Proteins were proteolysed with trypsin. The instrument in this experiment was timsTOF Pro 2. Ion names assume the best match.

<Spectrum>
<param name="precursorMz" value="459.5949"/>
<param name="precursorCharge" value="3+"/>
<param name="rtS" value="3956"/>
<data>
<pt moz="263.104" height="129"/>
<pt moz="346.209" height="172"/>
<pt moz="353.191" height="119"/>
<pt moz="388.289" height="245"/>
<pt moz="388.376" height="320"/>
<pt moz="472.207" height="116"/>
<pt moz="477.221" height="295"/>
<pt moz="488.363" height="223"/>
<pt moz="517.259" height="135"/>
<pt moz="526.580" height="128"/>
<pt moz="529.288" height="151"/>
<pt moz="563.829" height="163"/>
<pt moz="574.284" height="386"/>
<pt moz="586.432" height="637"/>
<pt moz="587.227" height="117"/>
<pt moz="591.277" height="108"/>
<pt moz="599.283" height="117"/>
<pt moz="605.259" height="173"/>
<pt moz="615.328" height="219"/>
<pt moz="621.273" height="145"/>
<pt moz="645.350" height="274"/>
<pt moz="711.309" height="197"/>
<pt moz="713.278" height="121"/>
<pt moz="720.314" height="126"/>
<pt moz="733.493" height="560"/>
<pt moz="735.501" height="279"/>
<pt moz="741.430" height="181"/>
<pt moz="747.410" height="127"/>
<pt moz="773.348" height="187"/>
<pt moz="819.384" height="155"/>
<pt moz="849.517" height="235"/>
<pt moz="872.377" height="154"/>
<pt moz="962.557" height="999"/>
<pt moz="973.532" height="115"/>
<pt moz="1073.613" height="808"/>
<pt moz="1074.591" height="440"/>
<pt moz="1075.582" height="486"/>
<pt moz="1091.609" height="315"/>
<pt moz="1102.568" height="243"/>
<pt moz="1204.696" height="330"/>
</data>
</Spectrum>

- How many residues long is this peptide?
  It contains 12 residues.

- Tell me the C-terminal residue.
  K (lysine).

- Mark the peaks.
  FVV internal	346.209
y3	388.289
y5	586.432
y6	733.493
b7-H2O	773.348
y8	962.557
y9-H2O	1073.613
y9-NH3	1074.591
y9	1091.609
b10	1102.568
y10	1204.696

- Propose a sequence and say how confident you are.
  ATLENDFVVLKK [99%]